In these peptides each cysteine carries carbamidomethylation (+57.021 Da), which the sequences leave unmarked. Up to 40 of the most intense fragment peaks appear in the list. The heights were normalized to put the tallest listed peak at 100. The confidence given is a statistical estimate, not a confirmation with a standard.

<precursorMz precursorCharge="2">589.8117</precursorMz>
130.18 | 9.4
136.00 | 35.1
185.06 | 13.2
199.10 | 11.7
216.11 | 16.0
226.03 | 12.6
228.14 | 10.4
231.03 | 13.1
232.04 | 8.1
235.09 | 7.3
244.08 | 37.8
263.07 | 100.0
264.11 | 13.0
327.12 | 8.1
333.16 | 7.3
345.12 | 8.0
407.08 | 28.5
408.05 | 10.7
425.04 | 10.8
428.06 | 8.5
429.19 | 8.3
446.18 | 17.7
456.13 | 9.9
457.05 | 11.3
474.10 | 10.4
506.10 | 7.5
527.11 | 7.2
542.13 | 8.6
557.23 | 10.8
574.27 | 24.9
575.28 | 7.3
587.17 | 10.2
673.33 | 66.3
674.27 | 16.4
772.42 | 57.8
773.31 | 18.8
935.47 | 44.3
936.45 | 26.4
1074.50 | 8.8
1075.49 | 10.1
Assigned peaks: 333.16 = y3, 446.18 = y4, 574.27 = y5, 673.33 = y6, 772.42 = y7, 935.47 = y8, 244.08 = b2, 407.08 = b3, 506.10 = b4, 557.23 = y5-NH3, 226.03 = b2-H2O, 587.17 = b5-H2O, 216.11 = a2, 136.00 = Y immonium, 408.05 = b3 M+1, 575.28 = y5 M+1, 674.27 = y6 M+1, 773.31 = y7 M+1, 936.45 = y8 M+1
First choice: NEYVVQITGR, probability 99%
Formula: C51H83N15O17 | Calculated monoisotopic mass: 1177.6091 Da | Matched intensity: 61% | Backbone bonds with an ion: 6 of 9 | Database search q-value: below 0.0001 | Order taken from the database: N1-E2, T8-R10

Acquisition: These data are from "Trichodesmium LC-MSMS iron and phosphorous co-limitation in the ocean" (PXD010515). The material is from Trichodesmium erythraeum IMS101. Sample conditions: strain: IMS101. Peptides were produced with trypsin as the protease. Acquired on Orbitrap Fusion. Fragment m/z values are accurate only to about 0.5.